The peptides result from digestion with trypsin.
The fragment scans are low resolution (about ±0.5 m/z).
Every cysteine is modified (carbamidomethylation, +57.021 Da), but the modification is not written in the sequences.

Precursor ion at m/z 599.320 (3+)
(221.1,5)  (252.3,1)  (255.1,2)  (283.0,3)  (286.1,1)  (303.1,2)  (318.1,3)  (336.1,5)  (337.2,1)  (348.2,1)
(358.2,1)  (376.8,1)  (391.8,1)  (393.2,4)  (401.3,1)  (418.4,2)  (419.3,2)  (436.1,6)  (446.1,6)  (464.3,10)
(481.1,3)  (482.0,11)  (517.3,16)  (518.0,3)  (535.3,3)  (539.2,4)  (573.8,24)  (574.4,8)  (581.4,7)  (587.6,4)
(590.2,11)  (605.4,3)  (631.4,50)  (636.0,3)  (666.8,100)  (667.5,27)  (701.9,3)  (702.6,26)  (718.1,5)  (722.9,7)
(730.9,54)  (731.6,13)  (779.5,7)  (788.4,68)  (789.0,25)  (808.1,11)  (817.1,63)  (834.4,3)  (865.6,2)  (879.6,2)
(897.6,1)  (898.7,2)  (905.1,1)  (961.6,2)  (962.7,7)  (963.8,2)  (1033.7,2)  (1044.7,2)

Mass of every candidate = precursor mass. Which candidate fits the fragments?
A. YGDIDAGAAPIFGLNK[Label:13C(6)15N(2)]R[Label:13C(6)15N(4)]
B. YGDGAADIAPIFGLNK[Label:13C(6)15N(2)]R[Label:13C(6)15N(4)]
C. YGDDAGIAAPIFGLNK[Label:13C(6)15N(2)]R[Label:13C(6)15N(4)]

YGDGAADIAPIFGLNK[Label:13C(6)15N(2)]R[Label:13C(6)15N(4)], option B. b and y ions matched: 16 for A, 22 for B and 15 for C.

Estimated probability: 99%
Peak identities: 221.1 = b(2) | 318.1 = b(3)-H2O | 336.1 = b(3) | 393.2 = b(4) | 464.3 = b(5) | 482.0 = y(8)++ | 517.3 = b(6)-H2O or y(9)++ | 535.3 = b(6) | 573.8 = y(10)++ | 605.4 = y(5) | 631.4 = y(11)++ | 666.8 = y(12)++ | 702.6 = y(13)++ | 730.9 = y(14)++ | 779.5 = y(15)-H2O++ | 788.4 = y(15)++ | 808.1 = y(16)-H2O++ | 817.1 = y(16)++ | 834.4 = b(9) | 865.6 = y(7) | 962.7 = y(8) | 963.8 = y(8) M+1 | 1033.7 = y(9) | 1044.7 = b(11)